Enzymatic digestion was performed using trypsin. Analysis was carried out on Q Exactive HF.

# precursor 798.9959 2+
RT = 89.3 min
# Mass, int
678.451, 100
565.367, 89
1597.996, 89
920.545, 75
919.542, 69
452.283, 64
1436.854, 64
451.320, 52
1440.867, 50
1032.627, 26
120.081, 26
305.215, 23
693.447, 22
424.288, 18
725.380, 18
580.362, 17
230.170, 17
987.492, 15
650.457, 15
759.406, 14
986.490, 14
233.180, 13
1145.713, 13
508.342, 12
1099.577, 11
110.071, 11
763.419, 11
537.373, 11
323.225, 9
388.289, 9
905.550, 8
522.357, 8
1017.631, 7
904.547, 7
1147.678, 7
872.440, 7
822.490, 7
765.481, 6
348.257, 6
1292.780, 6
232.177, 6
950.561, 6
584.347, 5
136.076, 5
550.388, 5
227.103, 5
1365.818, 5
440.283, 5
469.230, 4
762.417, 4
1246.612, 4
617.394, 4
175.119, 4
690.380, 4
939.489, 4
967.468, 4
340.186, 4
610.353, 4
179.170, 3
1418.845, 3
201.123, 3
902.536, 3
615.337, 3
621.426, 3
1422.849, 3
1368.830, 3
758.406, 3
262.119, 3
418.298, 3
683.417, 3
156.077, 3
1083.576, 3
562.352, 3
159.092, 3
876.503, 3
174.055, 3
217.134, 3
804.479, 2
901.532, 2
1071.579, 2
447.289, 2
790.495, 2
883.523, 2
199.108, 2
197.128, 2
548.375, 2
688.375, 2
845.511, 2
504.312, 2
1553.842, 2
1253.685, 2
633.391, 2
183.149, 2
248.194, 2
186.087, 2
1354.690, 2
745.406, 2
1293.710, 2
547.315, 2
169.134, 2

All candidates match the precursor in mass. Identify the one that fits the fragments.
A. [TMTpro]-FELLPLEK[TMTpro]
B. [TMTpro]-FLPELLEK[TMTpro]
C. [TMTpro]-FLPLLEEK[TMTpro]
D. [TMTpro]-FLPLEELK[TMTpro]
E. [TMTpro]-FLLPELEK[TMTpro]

E
Matching the b and y ions to the spectrum gives 8 for A, 9 for B, 8 for C, 8 for D and 12 for E.

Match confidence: 99%
Fragment matches: y1 at 451.320, y2 at 580.362, y3 at 693.447, y4 at 822.490, y5 at 919.542, y6 at 1032.627, y7 at 1145.713, b1 at 452.283, b2 at 565.367, b3 at 678.451, b5 at 904.547, b6 at 1017.631, y2-H2O at 562.352, y4-H2O at 804.479, y5-H2O at 901.532, a1 at 424.288, a2 at 537.373, a3 at 650.457, int. PE-CO at 199.108, int. PE at 227.103, int. LPE at 340.186, int. PELE at 469.230, imm. F at 120.081, tag ion at 305.215, b5 13C at 905.550, y5 13C at 920.545